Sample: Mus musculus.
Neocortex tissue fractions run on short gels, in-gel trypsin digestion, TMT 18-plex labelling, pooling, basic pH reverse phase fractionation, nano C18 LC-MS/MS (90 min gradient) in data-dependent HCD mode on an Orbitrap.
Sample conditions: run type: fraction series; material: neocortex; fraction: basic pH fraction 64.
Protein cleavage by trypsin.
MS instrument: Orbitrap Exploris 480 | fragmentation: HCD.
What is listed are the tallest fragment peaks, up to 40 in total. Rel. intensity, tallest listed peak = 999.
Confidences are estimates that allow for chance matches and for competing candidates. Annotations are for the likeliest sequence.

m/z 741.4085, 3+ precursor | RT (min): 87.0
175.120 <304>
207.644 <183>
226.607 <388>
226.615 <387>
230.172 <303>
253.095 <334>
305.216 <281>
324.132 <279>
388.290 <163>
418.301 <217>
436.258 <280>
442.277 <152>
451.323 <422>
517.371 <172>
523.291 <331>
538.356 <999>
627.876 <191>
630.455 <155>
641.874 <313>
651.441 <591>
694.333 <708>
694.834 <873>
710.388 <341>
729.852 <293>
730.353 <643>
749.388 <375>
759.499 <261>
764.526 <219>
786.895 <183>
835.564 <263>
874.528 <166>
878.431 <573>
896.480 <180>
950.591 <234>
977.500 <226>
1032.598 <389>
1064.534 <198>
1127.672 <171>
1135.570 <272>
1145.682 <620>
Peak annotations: y1 +K(+304.21) = 451.323 | y2 +S = 538.356 | y3 +I = 651.441 | y4 +L = 764.526 | y5 +A = 835.564 | y6 +D = 950.591 | b1 +(+304.21)-M = 436.258 | b2 +S = 523.291 | b4 +PE = 749.388 | b5 +E = 878.431 | b6 +V = 977.500 | b7 +S = 1064.534 | b8 +A = 1135.570 | b10++ +HD = 694.333 | b11++ +A = 729.852 | internal HD = 253.095 | internal AHD = 324.132 | cleaved tag = 305.216 | b10++ isotope = 694.834
Top hit: (+304.21)-MSPEEVSAHDALISK(+304.21) (99%)
Mods: a TMTpro tag on the N-terminus and a TMTpro tag on K15
Formula: C84[13C]14H162N20[15N]4O31S
Monoisotopic mass: 2221.1910 Da
Mass error: +5.7 ppm
Bonds covered: 13 of 14
Precursor neutral mass: 2221.204 Da